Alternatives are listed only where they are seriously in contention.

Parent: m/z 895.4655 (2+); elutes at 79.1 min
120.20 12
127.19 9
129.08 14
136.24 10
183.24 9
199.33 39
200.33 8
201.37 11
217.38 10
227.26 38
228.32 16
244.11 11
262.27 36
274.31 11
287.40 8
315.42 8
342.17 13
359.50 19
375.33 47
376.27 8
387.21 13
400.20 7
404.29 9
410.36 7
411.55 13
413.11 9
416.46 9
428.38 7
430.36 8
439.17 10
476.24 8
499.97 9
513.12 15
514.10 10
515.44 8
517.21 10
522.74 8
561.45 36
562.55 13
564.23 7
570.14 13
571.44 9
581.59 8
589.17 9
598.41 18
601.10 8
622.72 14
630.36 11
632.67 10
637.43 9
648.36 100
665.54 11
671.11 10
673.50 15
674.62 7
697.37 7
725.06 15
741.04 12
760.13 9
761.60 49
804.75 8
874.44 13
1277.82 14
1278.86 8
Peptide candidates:
1. ILDK[+43.0058]C[+57.0215]NEIISWLDK, probability 90%
Elemental formula: C79H128N20O25S
Precursor mass error: +4.7 ppm
Backbone bonds with an ion: 10 of 13
Order taken from the database: N6-E7, D13-K14
Peak labels:
  129.08 y1-H2O
  199.33 a2
  227.26 b2
  262.27 y2
  342.17 b3
  375.33 y3
  376.27 y3 iso1
  515.44 b8++
  561.45 y4
  562.55 y4 iso1
  630.36 y5-H2O or y10-H2O++
  648.36 y5
  673.50 b5
  674.62 b5 iso1
  725.06 y11++
  761.60 y6
  874.44 y7
  1277.82 y10
  1278.86 y10 iso1

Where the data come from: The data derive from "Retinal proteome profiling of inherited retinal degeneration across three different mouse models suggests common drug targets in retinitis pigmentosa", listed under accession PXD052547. The sample was taken from Mus musculus. Conditions of this sample: material: retina; genotype: RhoP23H/WT heterozygous; health: retinitis pigmentosa model (autosomal dominant). The enzyme used for digestion was trypsin. The mass spectrometer used was Orbitrap Fusion Lumos, with HCD as the fragmentation method. Fragment tolerance: 0.5 m/z.